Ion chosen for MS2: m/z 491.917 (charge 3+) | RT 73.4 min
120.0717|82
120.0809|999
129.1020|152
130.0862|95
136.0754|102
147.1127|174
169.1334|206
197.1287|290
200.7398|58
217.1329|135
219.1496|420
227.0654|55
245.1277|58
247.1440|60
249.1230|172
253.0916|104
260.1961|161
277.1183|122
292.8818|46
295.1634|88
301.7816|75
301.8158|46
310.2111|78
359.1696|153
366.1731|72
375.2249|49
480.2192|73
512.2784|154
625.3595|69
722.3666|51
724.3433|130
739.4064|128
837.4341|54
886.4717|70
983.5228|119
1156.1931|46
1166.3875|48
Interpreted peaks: imm(F) (120.0809), y1-H2O+ (129.1020), y1-NH3+ (130.0862), y1+ (147.1127), int PF-CO (217.1329), a2+ (219.1496), int PF (245.1277), b2+ (247.1440), int FE-CO (249.1230), int HD (253.0916), y2+ (260.1961), int FE (277.1183), int PFN (359.1696), int IHD (366.1731), y3+ (375.2249), int NIHD (480.2192), y4+ (512.2784), y5+ (625.3595), int PFNIHD (724.3433), y6+ (739.4064), y7+ (886.4717), y8+ (983.5228)
Candidate peptides:
1. VFEDPFNIHDLK, 0.99
Modifications: none; Elemental formula: C69H100N16O20; Calculated monoisotopic mass: 1472.7300 Da; Protein: ATP-dependent 6-phosphofructokinase, liver type (Pfkl, P12382); Residues: 594-605; Taxon: Mus musculus; Neutral mass: 1472.729 Da; Cleavage: one end was not made by the enzyme

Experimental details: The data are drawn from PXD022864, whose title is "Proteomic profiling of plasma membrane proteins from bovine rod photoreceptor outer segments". Organisms in this study: Bos taurus and Mus musculus. The sample: material: retina serial section; section number: 3. The proteins had been digested by trypsin. MS/MS on Q Exactive HF, fragmentation by HCD.